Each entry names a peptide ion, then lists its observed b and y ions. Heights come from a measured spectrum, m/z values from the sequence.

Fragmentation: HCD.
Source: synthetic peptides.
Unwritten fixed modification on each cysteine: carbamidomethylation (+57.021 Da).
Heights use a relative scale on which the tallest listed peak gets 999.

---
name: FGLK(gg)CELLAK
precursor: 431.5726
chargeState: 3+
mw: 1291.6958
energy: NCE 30
mz: [218.150, 331.234, 147.113, 733.391, 444.318, 573.361, 205.097, 488.268, 544.810, 560.319, 318.181, 849.392, 975.529, 720.350, 280.663, 367.199, 962.476, 222.663, 360.679]
RelativeIntensity: [999, 739, 649, 629, 579, 440, 360, 290, 210, 180, 170, 160, 110, 100, 90, 70, 60, 30, 30]
label: ["y(2)+", "y(3)+", "y(1)+", "y(6)+", "y(4)+", "y(5)+", "b(2)+", "y(7)++", "y(8)++", "b(4)+", "b(3)+", "b(6)+", "y(7)+", "b(5)+", "b(4)++", "y(6)++", "b(7)+", "y(4)++", "b(5)++"]

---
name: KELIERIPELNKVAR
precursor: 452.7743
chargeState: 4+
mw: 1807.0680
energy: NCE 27
mz: [345.224, 560.665, 517.651, 554.822, 246.156, 473.319, 350.727, 587.362, 611.364, 719.430, 294.185, 463.775, 237.163, 479.956, 441.774, 668.385, 175.119, 662.888, 399.247, 442.261, 173.116, 385.232, 521.647, 371.229, 520.317, 490.300, 598.367, 700.446, 732.433, 258.145, 309.519, 484.313, 613.356, 775.972, 926.542, 1108.636, 882.541]
RelativeIntensity: [999, 939, 779, 579, 450, 370, 360, 250, 250, 210, 190, 170, 150, 140, 130, 130, 120, 110, 100, 100, 80, 60, 60, 50, 50, 40, 40, 40, 40, 30, 20, 20, 20, 20, 20, 20, 10]
label: ["y(3)+", "y(14)+++", "y(13)+++", "b(9)++", "y(2)+", "y(4)+", "y(6)++", "y(5)+", "b(10)++", "y(12)++", "y(5)++", "y(8)++", "y(4)++", "y(12)+++", "b(7)++", "b(11)++", "y(1)+", "y(11)++", "y(10)+++", "y(11)+++", "y(3)++", "b(6)++", "b(13)+++", "b(3)+", "y(9)++", "b(8)++", "y(10)++", "y(6)+", "b(12)++", "b(2)+", "y(8)+++", "b(4)+", "b(5)+", "y(13)++", "y(8)+", "b(9)+", "b(7)+"]

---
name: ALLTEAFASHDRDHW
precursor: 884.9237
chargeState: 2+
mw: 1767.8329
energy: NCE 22
mz: [782.879, 342.156, 792.863, 952.402, 736.321, 1023.439, 613.284, 1170.508, 1241.545, 1427.691, 865.370, 1156.563, 599.340, 185.128, 728.311, 621.276, 714.349, 298.213, 685.797, 399.260, 528.303, 1370.587, 1471.635, 457.183, 746.408, 817.445, 1041.536, 585.757, 849.405, 1312.664, 205.097, 904.477]
RelativeIntensity: [999, 270, 230, 220, 210, 180, 170, 160, 130, 130, 120, 100, 90, 80, 80, 70, 70, 60, 60, 50, 50, 50, 50, 40, 40, 40, 40, 30, 30, 30, 20, 20]
label: ["b(14)++", "y(2)+", "y(13)++", "y(7)+", "y(12)++", "y(8)+", "y(4)+", "y(9)+", "y(10)+", "b(13)+", "y(6)+", "b(11)+", "b(6)+", "b(2)+", "y(5)+", "y(10)++", "b(13)++", "b(3)+", "y(11)++", "b(4)+", "b(5)+", "y(11)+", "y(12)+", "y(3)+", "b(7)+", "b(8)+", "b(10)+", "y(9)++", "y(14)++", "b(12)+", "y(1)+", "b(9)+"]

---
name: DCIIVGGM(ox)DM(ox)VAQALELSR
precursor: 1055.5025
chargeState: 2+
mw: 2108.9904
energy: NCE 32
mz: [389.149, 276.065, 502.233, 1509.704, 887.495, 504.278, 688.399, 375.235, 816.457, 262.151, 617.362, 804.890, 986.563, 1608.772, 601.301, 175.119, 1133.598, 1248.625, 1452.682, 861.432, 755.355, 1395.661]
RelativeIntensity: [999, 579, 460, 310, 280, 230, 200, 180, 170, 150, 150, 90, 90, 90, 80, 70, 70, 70, 70, 50, 30, 20]
label: ["b(3)+", "b(2)+", "b(4)+", "y(14)+", "y(8)+", "y(4)+", "y(6)+", "y(3)+", "y(7)+", "y(2)+", "y(5)+", "y(15)++", "y(9)+", "y(15)+", "b(5)+", "y(1)+", "y(10)+", "y(11)+", "y(13)+", "y(16)++", "y(14)++", "y(12)+"]

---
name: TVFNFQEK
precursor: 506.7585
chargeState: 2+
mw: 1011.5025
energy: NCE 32
mz: [812.394, 201.123, 665.325, 551.282, 404.214, 276.155, 911.462, 147.113, 406.701]
RelativeIntensity: [999, 270, 240, 210, 80, 40, 40, 30, 20]
label: ["y(6)+", "b(2)+", "y(5)+", "y(4)+", "y(3)+", "y(2)+", "y(7)+", "y(1)+", "y(6)++"]

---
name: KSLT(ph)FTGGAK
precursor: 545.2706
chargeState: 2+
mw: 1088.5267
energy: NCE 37
mz: [147.113, 433.241, 580.309, 332.193, 218.150, 216.134, 275.171, 961.439]
RelativeIntensity: [999, 694, 638, 555, 222, 194, 194, 111]
label: ["y(1)+", "y(5)+", "y(6)+", "y(4)+", "y(2)+", "b(2)+", "y(3)+", "y(9)+"]

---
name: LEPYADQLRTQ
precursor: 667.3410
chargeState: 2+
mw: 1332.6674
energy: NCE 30
mz: [546.278, 831.432, 1091.548, 760.395, 243.134, 994.495, 645.368, 404.225, 517.309, 147.076, 248.124, 497.751]
RelativeIntensity: [999, 250, 240, 120, 110, 110, 90, 60, 50, 40, 30, 20]
label: ["y(9)++", "y(7)+", "y(9)+", "y(6)+", "b(2)+", "y(8)+", "y(5)+", "y(3)+", "y(4)+", "y(1)+", "y(2)+", "y(8)++"]

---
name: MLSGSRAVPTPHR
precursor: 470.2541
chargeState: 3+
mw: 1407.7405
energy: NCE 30
mz: [582.815, 639.357, 607.331, 175.119, 409.231, 539.299, 245.132, 802.424, 304.169, 703.356]
RelativeIntensity: [999, 390, 120, 70, 70, 70, 50, 40, 20, 20]
label: ["y(11)++", "y(12)++", "y(5)+", "y(1)+", "y(3)+", "y(10)++", "b(2)+", "b(8)+", "y(5)++", "b(7)+"]